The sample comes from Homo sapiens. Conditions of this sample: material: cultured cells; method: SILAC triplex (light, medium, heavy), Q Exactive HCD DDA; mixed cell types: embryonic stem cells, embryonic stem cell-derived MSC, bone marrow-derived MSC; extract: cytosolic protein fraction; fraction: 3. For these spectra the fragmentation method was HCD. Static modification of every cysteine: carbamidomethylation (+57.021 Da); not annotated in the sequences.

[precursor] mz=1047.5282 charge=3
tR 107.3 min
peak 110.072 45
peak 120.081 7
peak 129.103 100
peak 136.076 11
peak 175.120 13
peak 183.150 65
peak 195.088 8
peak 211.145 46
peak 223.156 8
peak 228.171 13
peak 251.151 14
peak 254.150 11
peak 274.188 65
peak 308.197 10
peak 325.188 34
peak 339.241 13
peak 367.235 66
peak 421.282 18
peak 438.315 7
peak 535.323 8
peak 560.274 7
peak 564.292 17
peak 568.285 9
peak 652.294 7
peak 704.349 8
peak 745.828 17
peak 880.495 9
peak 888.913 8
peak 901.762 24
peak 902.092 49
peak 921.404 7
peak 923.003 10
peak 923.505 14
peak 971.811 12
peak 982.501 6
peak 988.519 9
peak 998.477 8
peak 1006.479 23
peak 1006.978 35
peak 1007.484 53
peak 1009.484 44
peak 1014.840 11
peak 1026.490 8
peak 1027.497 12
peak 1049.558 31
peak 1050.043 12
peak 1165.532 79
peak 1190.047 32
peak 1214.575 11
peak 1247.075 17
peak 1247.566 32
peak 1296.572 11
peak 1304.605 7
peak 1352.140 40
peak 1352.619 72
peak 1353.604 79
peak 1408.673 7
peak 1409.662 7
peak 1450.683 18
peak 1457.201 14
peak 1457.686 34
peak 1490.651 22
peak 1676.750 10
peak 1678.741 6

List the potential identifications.
1. VKPLPINPDDLYVSVHGMPFSAMENDVR (high, 99%)

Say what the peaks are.
175.120 -> y1 +R, 274.188 -> y2 +V, 921.404 -> y8, 1165.532 -> y10 +PF, 1296.572 -> y11 +M, 1353.604 -> y12 +G, 1490.651 -> y13 +H, 745.828 -> y13++, 1676.750 -> y15 +SV, 1026.490 -> y18++ +LYV, 1190.047 -> y21++ +PDD, 1247.075 -> y22++ +N, 1352.140 -> y24++ +PI, 1408.673 -> y25++ +L, 1457.201 -> y26++ +P, 228.171 -> b2 +VK, 438.315 -> b4 +PL, 923.003 -> b17++, 988.519 -> b18++ +M, 211.145 -> b2-NH3, 308.197 -> b3-NH3, 421.282 -> b4-NH3, 325.188 -> int PIN, 339.241 -> int KPL, 535.323 -> int PLPIN, 652.294 -> int PINPDD, 110.072 -> imm. H, 120.081 -> imm. F, 136.076 -> imm. Y, 923.505 -> b17++ isotope, 1247.566 -> y22++ isotope

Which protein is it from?
RNA-binding protein 12 (RBM12, Q9NTZ6), residues 294 to 321.